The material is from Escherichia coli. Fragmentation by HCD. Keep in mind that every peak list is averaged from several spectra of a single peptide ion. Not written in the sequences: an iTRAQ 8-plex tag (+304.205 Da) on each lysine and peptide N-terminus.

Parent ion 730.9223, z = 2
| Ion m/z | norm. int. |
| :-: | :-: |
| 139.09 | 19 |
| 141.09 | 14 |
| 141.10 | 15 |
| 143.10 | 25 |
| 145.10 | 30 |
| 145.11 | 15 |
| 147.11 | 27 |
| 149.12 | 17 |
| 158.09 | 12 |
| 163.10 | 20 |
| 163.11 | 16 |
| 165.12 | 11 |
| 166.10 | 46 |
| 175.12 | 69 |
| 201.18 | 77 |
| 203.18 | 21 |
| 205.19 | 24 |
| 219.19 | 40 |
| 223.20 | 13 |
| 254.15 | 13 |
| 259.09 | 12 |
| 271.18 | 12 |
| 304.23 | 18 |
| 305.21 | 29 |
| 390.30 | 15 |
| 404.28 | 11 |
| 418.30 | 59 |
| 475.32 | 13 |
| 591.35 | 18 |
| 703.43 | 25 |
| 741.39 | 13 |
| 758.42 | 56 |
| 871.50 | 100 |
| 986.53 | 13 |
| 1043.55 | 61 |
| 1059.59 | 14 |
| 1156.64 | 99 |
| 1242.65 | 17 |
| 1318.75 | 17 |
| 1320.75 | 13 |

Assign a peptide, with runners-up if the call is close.
1. LGDLPTSGQIR [confident]

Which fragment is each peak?
175.12 [y1]; 758.42 [y7]; 871.50 [y8]; 986.53 [y9]; 1043.55 [y10]; 418.30 [b1]; 475.32 [b2]; 703.43 [b4]; 158.09 [y1-NH3]; 271.18 [y2-NH3]; 741.39 [y7-NH3]; 390.30 [a1]; 305.21 [whole tag]

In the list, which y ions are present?
y1, y7, y8, y9 and y10.